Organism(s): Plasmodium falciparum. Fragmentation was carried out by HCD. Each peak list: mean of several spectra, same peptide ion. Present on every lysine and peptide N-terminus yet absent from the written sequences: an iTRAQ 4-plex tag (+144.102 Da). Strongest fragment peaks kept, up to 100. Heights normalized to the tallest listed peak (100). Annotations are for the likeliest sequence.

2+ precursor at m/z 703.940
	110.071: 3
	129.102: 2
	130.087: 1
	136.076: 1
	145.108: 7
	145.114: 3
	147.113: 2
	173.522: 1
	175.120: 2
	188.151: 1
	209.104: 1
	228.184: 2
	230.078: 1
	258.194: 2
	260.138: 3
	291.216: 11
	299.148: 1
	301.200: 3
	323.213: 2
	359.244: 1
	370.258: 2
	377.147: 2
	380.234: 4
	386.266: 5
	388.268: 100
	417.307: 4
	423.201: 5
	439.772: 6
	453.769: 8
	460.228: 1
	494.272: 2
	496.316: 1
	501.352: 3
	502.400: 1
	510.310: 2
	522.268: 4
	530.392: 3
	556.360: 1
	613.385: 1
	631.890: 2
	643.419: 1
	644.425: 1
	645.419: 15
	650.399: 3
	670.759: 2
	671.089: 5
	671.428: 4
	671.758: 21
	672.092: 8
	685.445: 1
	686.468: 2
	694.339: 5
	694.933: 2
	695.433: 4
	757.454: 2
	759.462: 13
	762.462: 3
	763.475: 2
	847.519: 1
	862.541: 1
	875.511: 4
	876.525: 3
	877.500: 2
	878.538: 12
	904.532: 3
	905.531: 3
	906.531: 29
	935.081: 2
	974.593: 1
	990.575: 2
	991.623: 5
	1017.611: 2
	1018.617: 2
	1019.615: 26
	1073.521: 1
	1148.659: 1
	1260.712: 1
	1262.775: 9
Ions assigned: 388.268 (y(2)); 906.531 (b(5)); 1019.615 (b(6)); 645.419 (b(3)); 759.462 (b(4)); 878.538 (a(5)); 291.216 (y(1)); 453.769 (b(5)++); 145.108 (whole tag); 991.623 (a(6)); 380.234 (b(4)++); 695.433 (p-NH3++); 417.307 (b(1)); 501.352 (y(3)); 762.462 (y(5)); 530.392 (b(2)); 694.933 (p-H2O++); 877.500 (y(6)); 510.310 (b(6)++); 370.258 (y(2)-H2O); 990.575 (y(7)); 377.147 (internal-DNF); 763.475 (y(5) iso1); 502.400 (a(2)); 230.078 (internal-DN)
Call: KIDNFIPK
Reliability: 0.99
Mods: only the fixed ones
Molecular formula: C58[13C]9H111N14[15N]3O15
Matched intensity: 63%
Order taken from the database: none